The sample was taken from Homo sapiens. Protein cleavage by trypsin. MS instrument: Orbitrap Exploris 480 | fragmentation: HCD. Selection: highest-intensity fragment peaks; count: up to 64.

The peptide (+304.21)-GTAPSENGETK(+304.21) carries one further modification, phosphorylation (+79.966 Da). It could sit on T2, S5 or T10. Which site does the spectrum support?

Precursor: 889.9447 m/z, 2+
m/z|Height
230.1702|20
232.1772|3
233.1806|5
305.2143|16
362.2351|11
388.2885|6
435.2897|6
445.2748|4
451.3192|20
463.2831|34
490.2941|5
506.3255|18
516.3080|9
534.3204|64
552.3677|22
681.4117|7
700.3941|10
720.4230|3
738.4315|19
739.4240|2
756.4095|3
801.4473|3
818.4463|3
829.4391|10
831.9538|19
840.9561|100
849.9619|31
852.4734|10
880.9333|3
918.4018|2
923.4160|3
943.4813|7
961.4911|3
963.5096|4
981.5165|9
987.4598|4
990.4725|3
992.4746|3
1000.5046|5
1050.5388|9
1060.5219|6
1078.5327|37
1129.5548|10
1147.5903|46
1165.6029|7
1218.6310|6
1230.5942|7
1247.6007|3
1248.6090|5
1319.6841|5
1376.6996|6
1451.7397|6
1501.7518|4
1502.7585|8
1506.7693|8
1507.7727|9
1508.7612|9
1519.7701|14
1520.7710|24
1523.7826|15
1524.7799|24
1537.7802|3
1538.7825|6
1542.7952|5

(+304.21)-GTAPS(+79.97)ENGETK(+304.21), with S5 as the site. Modification at S5 explains b2 at 463.2831 and b3 at 534.3204; modification at T2 does not. It is S5, and not T10, that fits y2 at 552.3677, y4 at 738.4315 and y5 at 852.4734.

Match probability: 0.99
Annotation: 305.2143: whole tag, 362.2351: b1, 435.2897: a2, 445.2748: b2-H2O, 451.3192: y1, 463.2831: b2, 506.3255: a3, 516.3080: b3-H2O, 534.3204: b3, 552.3677: y2, 681.4117: y3, 700.3941: b5-H3PO4, 720.4230: y4-H2O, 738.4315: y4, 829.4391: b6-H3PO4, 840.9561: prec-H3PO4 2+, 852.4734: y5, 880.9333: prec-H2O 2+, 943.4813: b7-H3PO4, 963.5096: y6-H2O, 981.5165: y6, 1000.5046: b8-H3PO4, 1050.5388: y7-H3PO4, 1147.5903: y8-H3PO4, 1218.6310: y9-H3PO4, 1230.5942: b10-H3PO4, 1319.6841: y10-H3PO4